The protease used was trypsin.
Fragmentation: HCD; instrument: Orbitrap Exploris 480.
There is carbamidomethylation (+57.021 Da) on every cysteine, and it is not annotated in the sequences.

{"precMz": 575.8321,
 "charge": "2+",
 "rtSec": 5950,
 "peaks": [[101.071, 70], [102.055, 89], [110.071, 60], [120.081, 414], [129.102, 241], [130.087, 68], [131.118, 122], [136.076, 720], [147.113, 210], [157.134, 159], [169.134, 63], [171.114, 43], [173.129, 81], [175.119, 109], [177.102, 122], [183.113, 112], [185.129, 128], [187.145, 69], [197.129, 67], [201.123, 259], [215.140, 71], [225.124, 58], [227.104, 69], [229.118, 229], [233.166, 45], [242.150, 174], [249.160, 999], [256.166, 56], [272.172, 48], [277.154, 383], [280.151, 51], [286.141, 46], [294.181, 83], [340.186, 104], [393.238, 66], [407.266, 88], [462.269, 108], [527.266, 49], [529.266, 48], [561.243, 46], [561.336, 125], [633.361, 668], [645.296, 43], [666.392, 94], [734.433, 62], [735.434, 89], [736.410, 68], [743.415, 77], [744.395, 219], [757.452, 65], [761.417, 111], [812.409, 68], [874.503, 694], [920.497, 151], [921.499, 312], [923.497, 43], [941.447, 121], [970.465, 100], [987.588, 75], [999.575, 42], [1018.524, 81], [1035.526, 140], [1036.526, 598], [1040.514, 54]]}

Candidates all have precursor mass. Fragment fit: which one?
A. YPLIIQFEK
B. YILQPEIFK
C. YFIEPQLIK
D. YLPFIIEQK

B; YILQPEIFK.

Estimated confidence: confident, 99%
Peak annotations: 147.11 y1; 294.18 y2; 407.27 y3; 633.36 y5; 761.42 y6; 874.50 y7; 987.59 y8; 277.15 b2; 744.40 b6; 129.10 y1-H2O; 130.09 y1-NH3; 743.42 y6-H2O; 249.16 a2; 227.10 internal PE; 242.15 internal LQ; 340.19 internal PEI; 101.07 immonium Q; 102.06 immonium E; 120.08 immonium F; 136.08 immonium Y
Probable second peptide in the scan: LAAMADLVEDAVSHGAR, charge 3, m/z 575.96; its peaks: 175.12 y1; 185.13 b2; 256.17 b3; 527.27 y5; 941.45 y9; 1040.51 y10